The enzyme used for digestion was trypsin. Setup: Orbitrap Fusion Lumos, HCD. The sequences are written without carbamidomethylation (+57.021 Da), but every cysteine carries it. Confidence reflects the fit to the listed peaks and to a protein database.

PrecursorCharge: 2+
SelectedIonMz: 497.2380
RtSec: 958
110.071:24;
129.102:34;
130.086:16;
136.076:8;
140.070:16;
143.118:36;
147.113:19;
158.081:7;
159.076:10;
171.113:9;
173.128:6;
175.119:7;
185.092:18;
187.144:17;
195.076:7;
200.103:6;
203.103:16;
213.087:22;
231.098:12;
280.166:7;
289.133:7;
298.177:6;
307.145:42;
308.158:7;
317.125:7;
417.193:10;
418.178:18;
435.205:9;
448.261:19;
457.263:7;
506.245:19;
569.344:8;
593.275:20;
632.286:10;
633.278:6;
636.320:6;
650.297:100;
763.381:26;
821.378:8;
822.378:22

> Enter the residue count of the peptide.
The peptide has 9 residues.

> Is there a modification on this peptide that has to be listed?
Negative.

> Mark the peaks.
y1 +K	147.113
y2 +C	307.145
y3 +Q	435.205
y4 +A	506.245
y5 +S	593.275
y6 +G	650.297
y7 +I	763.381
b2 +ET	231.098
y1-18	129.102
y1-17	130.086
y2-18	289.133
y3-18	417.193
y3-17	418.178
y6-18	632.286
b2-18	213.087
a2	203.103
int. IG-28	143.118
int. SA	159.076
int. IG	171.113
int. AQ	200.103

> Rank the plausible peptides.
1. ETIGSAQCK: 0.99

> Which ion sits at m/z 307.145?
Peak m/z 307.145 -> y2: the last 2 residues (CK), charge 1+.